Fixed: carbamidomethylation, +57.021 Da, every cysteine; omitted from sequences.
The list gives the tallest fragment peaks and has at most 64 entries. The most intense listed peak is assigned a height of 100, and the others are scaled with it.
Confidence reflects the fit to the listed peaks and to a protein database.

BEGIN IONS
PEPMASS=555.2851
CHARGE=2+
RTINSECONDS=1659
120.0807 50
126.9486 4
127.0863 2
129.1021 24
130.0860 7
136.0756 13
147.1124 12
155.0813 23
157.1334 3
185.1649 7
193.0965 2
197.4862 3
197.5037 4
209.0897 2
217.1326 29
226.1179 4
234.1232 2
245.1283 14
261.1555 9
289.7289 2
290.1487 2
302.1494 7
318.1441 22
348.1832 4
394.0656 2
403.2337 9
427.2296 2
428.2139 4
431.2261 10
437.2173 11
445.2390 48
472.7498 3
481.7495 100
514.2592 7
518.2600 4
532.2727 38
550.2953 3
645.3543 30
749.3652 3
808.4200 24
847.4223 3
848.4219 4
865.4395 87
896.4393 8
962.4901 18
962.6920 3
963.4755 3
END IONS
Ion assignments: 147.1124 = y1 +K, 261.1555 = y2 +N, 348.1832 = y3 +S, 445.2390 = y4 +P, 532.2727 = y5 +S, 645.3543 = y6 +L, 808.4200 = y7 +Y, 865.4395 = y8 +G, 962.4901 = y9 +P, 481.7495 = y9²⁺, 245.1283 = b2 +FP, 302.1494 = b3 +G, 129.1021 = y1-H2O, 130.0860 = y1-NH3, 427.2296 = y4-H2O, 428.2139 = y4-NH3, 514.2592 = y5-H2O, 847.4223 = y8-H2O, 848.4219 = y8-NH3, 472.7498 = y9-H2O²⁺, 217.1326 = a2, 127.0863 = internal PG-CO, 155.0813 = internal PG, 318.1441 = internal PGY, 431.2261 = internal PGYL, 518.2600 = internal PGYLS, 120.0807 = Imm-F, 136.0756 = Imm-Y
Interpretation: FPGYLSPSNK
Reliability: 99%
Alternatives: -
PTMs: none
Elemental formula: C52H76N12O15
Calculated monoisotopic mass: 1108.5553 Da
Intensity explained: 89%
Bonds covered: 9 of 9
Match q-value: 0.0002

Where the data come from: Protease: trypsin. How were the ions fragmented? By HCD.